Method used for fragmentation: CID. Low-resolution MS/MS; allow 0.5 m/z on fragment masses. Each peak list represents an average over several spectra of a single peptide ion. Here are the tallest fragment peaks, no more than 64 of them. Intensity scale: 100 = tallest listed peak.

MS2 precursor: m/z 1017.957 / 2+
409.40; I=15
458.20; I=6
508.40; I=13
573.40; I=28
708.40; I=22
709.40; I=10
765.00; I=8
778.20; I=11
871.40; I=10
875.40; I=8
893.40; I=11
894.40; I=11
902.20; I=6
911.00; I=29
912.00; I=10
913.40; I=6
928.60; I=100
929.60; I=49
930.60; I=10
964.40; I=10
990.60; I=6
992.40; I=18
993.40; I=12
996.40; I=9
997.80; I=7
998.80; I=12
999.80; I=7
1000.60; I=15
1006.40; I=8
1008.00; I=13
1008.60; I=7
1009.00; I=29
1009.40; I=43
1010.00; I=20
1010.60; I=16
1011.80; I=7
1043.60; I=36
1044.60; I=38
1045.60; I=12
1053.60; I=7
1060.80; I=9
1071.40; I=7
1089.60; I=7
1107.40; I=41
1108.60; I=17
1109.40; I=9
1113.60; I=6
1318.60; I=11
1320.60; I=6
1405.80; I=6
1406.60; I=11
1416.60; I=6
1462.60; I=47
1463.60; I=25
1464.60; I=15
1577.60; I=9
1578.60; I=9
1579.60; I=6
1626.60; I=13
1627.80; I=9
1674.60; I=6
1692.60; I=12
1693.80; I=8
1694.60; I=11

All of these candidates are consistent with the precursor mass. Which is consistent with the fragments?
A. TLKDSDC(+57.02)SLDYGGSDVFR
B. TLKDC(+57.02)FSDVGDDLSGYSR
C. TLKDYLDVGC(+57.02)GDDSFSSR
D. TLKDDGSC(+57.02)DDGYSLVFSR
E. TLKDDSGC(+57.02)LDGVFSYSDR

The answer is D. b and y ion matches: 6 for A, 8 for B, 5 for C, 18 for D and 10 for E.

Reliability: 0.99
Matched peaks:
- 928.60: y8
- 929.60: y8 13C
- 1462.60: y13
- 1009.40: precursor-H2O++
- 1107.40: b10
- 1043.60: y9
- 911.00: y16++
- 573.40: b5
- 1463.60: y13 13C
- 708.40: y6
- 992.40: b9
- 1108.60: b10 13C
- 409.40: y3
- 1626.60: b15
- 508.40: y4
- 993.40: b9 13C
- 1692.60: y15
- 1318.60: y11
- 964.40: a9
- 871.40: y7
- 709.40: y6 13C
- 1577.60: y14
- 1578.60: y14 13C
- 1089.60: b10-H2O
- 1674.60: y15-H2O
- 458.20: b4
- 1405.80: y12